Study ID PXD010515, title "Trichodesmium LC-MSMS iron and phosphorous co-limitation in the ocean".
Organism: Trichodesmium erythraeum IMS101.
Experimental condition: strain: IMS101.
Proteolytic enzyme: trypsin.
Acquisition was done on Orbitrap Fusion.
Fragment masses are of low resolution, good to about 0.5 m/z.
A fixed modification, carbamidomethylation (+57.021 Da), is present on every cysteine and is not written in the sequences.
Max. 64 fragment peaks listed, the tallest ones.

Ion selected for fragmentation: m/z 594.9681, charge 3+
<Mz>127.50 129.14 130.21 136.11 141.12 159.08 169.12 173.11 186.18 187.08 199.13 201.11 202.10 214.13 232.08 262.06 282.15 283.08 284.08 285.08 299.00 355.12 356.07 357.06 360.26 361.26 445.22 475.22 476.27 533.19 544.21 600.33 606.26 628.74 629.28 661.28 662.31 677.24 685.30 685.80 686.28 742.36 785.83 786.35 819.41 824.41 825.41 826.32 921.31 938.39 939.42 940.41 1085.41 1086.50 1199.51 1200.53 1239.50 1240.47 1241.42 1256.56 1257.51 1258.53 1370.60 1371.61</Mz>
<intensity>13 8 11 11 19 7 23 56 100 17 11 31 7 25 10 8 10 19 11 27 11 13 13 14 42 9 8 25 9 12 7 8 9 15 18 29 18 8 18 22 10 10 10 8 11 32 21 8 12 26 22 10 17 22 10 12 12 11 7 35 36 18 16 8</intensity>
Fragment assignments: y3 (360.26), y4 (475.22), y5 (661.28), y6 (824.41), y7 (938.39), y8 (1085.41), y9 (1199.51), y9(2+) (600.33), y10 (1256.56), y10(2+) (629.28), y11(2+) (685.80), y12(2+) (742.36), y13(2+) (785.83), b2 (214.13), y1-H2O (129.14), y2-H2O (285.08), y10-NH3 (1239.50), y11-NH3(2+) (677.24), b3-H2O (283.08), a2 (186.18), immonium Y (136.11), immonium W (159.08), y3+i (361.26), y4+i (476.27), y6+i (825.41), y10-NH3+i (1240.47)
Best match: NVSILGNFNYWDGRK (99%)
Chemical formula: C81H119N23O23; Calculated mass: 1781.8849 Da; Mass error: -1.4 ppm; Cleavages seen: 11 of 14; Source protein: 1,4-alpha-glucan branching enzyme GlgB (glgB, Q114I1); Location: 150-164; Protein's organism: Trichodesmium erythraeum